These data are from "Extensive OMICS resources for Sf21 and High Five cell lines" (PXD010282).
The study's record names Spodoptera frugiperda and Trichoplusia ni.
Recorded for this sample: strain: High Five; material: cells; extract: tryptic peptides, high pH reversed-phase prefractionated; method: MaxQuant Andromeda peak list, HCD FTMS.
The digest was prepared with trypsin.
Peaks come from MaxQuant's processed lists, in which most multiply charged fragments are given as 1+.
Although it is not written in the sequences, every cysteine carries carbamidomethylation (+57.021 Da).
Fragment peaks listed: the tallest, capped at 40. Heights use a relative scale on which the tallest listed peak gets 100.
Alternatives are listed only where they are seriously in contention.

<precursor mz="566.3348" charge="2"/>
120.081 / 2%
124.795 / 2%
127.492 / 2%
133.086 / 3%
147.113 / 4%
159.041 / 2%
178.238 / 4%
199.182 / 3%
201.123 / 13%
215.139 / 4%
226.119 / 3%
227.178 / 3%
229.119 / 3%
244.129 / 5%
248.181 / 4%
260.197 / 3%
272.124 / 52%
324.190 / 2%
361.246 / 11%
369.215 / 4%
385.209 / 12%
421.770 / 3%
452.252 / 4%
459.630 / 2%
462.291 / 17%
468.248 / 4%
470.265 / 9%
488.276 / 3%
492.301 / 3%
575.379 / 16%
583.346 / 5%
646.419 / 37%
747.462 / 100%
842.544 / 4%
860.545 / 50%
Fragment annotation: y1 147.11, y2 260.20, y3 361.25, y4 462.29, y5 575.38, y6 646.42, y7 747.46, y8 860.55, b1 159.04, b2 272.12, b3 385.21, y8-H2O 842.54, y8-H2O++ 421.77, b4-H2O 468.25, a2 244.13, int IL-CO 199.18, int LT 215.14, int IL 227.18
Best match: [Carbamyl]-DILTALTTIK
How sure: 0.85
Alternatives: none close
Monoisotopic mass: 1130.6547 Da
Error: +0.3 ppm
Bond coverage: 9 of 9